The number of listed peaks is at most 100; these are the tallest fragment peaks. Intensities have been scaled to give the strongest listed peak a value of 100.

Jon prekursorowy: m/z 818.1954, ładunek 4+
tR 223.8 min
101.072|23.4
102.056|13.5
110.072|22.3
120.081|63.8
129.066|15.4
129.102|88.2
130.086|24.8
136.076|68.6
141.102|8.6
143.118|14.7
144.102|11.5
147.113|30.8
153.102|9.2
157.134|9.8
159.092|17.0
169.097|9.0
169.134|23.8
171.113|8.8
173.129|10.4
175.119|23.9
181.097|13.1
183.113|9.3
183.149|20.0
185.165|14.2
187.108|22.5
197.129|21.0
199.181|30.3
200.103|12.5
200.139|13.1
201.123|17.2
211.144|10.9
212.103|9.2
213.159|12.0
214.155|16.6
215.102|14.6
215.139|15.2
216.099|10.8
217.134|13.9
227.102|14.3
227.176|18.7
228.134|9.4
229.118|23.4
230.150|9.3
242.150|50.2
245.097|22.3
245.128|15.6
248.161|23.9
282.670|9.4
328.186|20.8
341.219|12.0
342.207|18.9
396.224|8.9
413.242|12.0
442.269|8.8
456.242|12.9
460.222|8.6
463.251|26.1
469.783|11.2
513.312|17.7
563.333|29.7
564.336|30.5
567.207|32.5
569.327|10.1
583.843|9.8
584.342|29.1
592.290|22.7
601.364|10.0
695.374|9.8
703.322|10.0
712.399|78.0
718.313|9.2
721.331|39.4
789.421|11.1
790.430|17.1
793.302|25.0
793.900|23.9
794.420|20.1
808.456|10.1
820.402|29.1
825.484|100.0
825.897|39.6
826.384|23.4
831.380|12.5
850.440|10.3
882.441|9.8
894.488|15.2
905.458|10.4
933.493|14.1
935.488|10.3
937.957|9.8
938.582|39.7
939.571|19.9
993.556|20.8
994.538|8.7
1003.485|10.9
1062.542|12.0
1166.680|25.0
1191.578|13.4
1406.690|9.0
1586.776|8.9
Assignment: KALEAAQIIIDVLQLPM[Oxidation]SKEELVEESQTK, probability 99%
Elemental formula: C143H245N35O49S
Precursor error: +1.5 ppm
Cleavages seen: 20 of 28
Protein match: Pseudouridine-5'-phosphatase (PUDP, Q08623)
Residues: 53-81
Measured neutral mass: 3268.752 Da
Stretches of unproven order: K1-A2, L3-E4, I10-D11, V12-Q14, P16-M17, S18-K19, S26-Q27
Fragment matches:
ion	m/z
b8	825.484
y1-H2O	129.102
b7	712.399
b9	938.582
y14++	825.897
y6	721.331
y1	147.113
y7	820.402
b6	584.342
y4	463.251
b11	1166.680
y1-NH3	130.086
y14-CH4SO++	793.900
y2	248.161
Q immonium	101.072
y5	592.290
int IDV	328.186
b5	513.312
y8	933.493
E immonium	102.056
y10	1191.578
b2	200.139
int DVLQ	456.242
b8++	413.242
int VLQ	341.219
y9	1062.542
b9++	469.783
y15-CH4SO++	850.440
b8-NH3	808.456
y6-H2O	703.322
y15++	882.441
y16-NH3++	937.957
b7-NH3	695.374
b11++	583.843
y2-H2O	230.150
b2-NH3	183.113
int PM[Oxidation]SKEE	718.313
y12	1406.690
b4	442.269
int PM[Oxidation]SK	460.222

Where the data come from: Taxonomy: Homo sapiens. The sample: strain: HUVEC (primary human umbilical vein endothelial cells); material: endothelial cells; treatment: interleukin 1-beta; extract: cytoplasmic fraction; method: Q Exactive, data-dependent acquisition, label-free. The peptides result from digestion with trypsin. The fragmentation method was HCD.